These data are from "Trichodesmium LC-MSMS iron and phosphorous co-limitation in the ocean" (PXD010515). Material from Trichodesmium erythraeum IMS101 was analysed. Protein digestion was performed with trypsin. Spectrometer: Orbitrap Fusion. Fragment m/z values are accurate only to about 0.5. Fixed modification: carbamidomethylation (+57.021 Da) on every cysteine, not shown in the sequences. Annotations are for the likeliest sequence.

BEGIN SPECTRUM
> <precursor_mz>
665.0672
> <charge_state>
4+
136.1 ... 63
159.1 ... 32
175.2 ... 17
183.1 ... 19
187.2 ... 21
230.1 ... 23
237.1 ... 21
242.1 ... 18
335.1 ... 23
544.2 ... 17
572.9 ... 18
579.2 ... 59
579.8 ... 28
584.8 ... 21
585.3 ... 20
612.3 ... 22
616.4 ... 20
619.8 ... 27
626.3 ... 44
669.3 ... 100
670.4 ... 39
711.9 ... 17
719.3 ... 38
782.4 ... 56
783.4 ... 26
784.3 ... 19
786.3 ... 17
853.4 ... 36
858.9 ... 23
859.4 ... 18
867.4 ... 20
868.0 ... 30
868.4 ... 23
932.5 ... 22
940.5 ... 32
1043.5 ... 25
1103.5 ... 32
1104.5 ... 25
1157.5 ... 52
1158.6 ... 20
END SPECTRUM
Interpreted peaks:
  175.2 y1
  612.3 y5
  669.3 y6
  335.1 y6(2+)
  782.4 y7
  853.4 y8
  940.5 y9
  1103.5 y10
  711.9 y18(3+)
  859.4 b13(2+)
  187.2 a2
  136.1 Y immonium
  670.4 y6+i
  783.4 y7+i
  1104.5 y10+i
Candidate: LTYM[Oxidation]MLENHEYIYSAIGSHNVR
Confidence in the match: 55%
Runners-up: LTYMM[Oxidation]LENHEYIYSAIGSHNVR, probability 35%
Source protein: L-glutamate gamma-semialdehyde dehydrogenase (Tery_3446, Q10YY5)
Organism: Trichodesmium erythraeum
Observed mass: 2656.240 Da